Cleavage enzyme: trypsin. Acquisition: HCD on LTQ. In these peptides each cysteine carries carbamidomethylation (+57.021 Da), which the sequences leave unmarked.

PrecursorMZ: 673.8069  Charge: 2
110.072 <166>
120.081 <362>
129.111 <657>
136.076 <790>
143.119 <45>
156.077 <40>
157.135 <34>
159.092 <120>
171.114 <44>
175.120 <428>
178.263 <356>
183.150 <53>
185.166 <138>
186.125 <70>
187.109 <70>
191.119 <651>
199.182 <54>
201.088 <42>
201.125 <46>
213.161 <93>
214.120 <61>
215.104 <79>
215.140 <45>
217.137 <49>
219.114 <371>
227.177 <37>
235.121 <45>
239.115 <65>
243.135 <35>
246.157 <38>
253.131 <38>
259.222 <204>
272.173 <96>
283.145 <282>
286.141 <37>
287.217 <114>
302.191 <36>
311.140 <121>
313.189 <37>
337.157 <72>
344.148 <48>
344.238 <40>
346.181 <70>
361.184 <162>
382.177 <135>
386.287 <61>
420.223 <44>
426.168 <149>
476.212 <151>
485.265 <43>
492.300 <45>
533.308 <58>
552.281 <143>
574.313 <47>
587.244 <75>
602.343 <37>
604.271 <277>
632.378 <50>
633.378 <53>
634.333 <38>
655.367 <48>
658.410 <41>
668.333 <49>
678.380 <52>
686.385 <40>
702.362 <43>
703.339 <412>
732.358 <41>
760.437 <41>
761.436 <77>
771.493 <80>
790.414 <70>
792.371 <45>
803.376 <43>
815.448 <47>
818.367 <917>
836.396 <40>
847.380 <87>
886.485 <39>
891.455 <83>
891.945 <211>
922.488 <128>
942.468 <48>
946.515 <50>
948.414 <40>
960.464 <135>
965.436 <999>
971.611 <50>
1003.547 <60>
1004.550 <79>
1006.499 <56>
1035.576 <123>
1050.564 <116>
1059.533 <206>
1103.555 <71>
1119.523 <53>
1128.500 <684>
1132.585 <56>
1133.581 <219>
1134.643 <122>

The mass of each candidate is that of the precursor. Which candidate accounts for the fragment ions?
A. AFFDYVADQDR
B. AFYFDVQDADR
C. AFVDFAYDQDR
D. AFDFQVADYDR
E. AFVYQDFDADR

B: AFYFDVQDADR. In terms of matched b and y ions, the counts are 5 for A, 10 for B, 3 for C, 3 for D and 5 for E.

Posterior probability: 99%
Assignments:
m/z 120.081: imm(F)
m/z 136.076: imm(Y)
m/z 175.120: y1
m/z 187.109: DV-CO internal
m/z 191.119: a2
m/z 215.104: DV internal
m/z 219.114: b2
m/z 283.145: FY-CO internal
m/z 311.140: FY internal
m/z 361.184: y3
m/z 382.177: b3
m/z 426.168: YFD internal
m/z 476.212: y4
m/z 587.244: y5-NH3
m/z 604.271: y5
m/z 703.339: y6
m/z 818.367: y7
m/z 948.414: y8-NH3
m/z 965.436: y8
m/z 1128.500: y9